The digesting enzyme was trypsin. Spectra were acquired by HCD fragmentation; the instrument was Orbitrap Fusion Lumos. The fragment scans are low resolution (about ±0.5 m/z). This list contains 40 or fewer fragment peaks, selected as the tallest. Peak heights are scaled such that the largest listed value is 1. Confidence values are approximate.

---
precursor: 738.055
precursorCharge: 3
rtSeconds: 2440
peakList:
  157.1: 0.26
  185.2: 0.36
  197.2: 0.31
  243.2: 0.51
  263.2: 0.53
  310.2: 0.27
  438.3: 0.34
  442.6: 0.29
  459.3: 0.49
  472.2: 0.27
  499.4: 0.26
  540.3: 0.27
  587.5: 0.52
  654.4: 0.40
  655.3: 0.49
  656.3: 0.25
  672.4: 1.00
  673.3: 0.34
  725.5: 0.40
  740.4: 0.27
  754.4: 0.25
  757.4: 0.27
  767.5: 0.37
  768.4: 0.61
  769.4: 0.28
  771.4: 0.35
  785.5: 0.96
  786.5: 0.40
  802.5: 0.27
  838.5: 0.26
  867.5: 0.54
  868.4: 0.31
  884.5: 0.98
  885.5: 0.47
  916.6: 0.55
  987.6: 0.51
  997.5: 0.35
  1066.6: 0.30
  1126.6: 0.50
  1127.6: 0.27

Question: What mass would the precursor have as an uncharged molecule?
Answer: A neutral mass of 2211.143 Da follows from (m/z − 1.00728) × 3.

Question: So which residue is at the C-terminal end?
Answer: M, methionine.

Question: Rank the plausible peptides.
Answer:
1. IAEDENLVLEVANSQKPVLM, 99%

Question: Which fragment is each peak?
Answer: {"157.1": "a2", "185.2": "b2", "263.2": "y2", "459.3": "y4", "499.4": "b9^2", "540.3": "b5-18", "587.5": "y5", "655.3": "b6-17", "656.3": "b6-17 13C", "672.4": "b6", "673.3": "b6 13C", "740.4": "b14-18^2", "757.4": "a7", "768.4": "b7-17", "769.4": "b7-17 13C", "771.4": "y14^2", "785.5": "b7", "786.5": "b7 13C", "802.5": "y7", "867.5": "b8-17", "868.4": "b8-17 13C", "884.5": "b8", "885.5": "b8 13C", "916.6": "y8", "987.6": "y9", "997.5": "b9", "1126.6": "b10", "1127.6": "b10 13C"}

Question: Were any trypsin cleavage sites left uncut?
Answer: The peptide contains none.

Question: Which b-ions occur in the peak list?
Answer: b2, b6, b7, b8, b9 and b10.